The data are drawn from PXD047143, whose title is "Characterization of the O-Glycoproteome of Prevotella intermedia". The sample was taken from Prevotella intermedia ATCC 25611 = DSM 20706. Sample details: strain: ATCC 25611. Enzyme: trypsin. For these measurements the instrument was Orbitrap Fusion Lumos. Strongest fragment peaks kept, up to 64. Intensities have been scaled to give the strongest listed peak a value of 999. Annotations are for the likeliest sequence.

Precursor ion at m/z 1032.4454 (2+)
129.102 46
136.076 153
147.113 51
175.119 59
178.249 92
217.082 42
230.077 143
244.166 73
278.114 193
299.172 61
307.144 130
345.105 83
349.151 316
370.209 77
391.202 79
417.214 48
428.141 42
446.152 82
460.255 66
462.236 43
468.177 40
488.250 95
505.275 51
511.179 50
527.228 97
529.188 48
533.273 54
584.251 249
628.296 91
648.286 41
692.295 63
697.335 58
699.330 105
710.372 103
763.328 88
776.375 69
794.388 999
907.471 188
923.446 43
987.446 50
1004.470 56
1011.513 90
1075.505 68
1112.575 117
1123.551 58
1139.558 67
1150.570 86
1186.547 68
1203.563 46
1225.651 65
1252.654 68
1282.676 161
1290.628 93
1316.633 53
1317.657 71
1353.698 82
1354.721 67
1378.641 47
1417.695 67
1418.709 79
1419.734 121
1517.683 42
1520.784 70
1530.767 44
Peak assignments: {"y1 +K": 147.113, "y2 +C(+57.02)": 307.144, "y4 +GY": 527.228, "y5 +G": 584.251, "y6 +L": 697.335, "y7 +P": 794.388, "y8 +L": 907.471, "y10 +GW": 1150.570, "y13 +YGM(+15.99)": 1517.683, "b2 +ND": 230.077, "b3 +D": 345.105, "b4 +T": 446.152, "y1-H2O": 129.102, "y12-CH4SO": 1290.628, "b4-H2O": 428.141, "b5-H2O": 529.188, "int PLGGY": 488.250, "int PLGGYC(+57.02)": 648.286, "Y immonium": 136.076}
Putative peptide: NDDTTYGM(+15.99)GWLPLGGYC(+57.02)K (prob. 0.99)
Mods: oxidation on M8 and carbamidomethylation on C17
Molecular formula: C90H130N22O30S2
Calculated monoisotopic mass: 2062.8765 Da
Precursor mass error: -0.1 ppm
Share of listed intensity explained: 44%
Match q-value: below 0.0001
Neutral mass: 2062.876 Da
Apparently also in the isolation window: YNALALTLQAQIAGEDM(+15.99)PK/2 at m/z 1032.03, with y2 244.166, b2 278.114, b3 349.151, y3 391.202, b4 462.236, b5 533.273, y6 692.295, y7 763.328, y9 1004.470, y10 1075.505, y11 1203.563, y13 1417.695